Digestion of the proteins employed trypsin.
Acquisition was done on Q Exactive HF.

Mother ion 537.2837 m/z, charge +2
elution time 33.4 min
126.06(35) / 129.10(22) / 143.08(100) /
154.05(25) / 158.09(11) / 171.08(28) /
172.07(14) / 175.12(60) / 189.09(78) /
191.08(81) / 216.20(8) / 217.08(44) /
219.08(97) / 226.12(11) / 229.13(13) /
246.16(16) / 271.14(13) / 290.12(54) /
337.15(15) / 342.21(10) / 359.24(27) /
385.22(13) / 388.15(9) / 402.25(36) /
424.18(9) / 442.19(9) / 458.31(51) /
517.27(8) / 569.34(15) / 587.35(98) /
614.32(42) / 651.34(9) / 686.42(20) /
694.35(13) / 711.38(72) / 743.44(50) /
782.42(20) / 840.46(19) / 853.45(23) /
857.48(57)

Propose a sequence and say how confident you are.
  SENGVEVIAR, probability 0.99

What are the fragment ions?
| m/z | ion |
|---|---|
| 175.12 | y1 |
| 246.16 | y2 |
| 359.24 | y3 |
| 458.31 | y4 |
| 587.35 | y5 |
| 686.42 | y6 |
| 743.44 | y7 |
| 857.48 | y8 |
| 217.08 | b2 |
| 388.15 | b4 |
| 158.09 | y1-NH3 |
| 229.13 | y2-NH3 |
| 342.21 | y3-NH3 |
| 569.34 | y5-H2O |
| 840.46 | y8-NH3 |
| 189.09 | a2 |
| 172.07 | NG internal |
| 271.14 | NGV internal |

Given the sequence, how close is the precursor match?
Theory gives m/z 537.2829; the error is then +1.5 ppm.

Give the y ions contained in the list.
y1, y2, y3, y4, y5, y6, y7 and y8.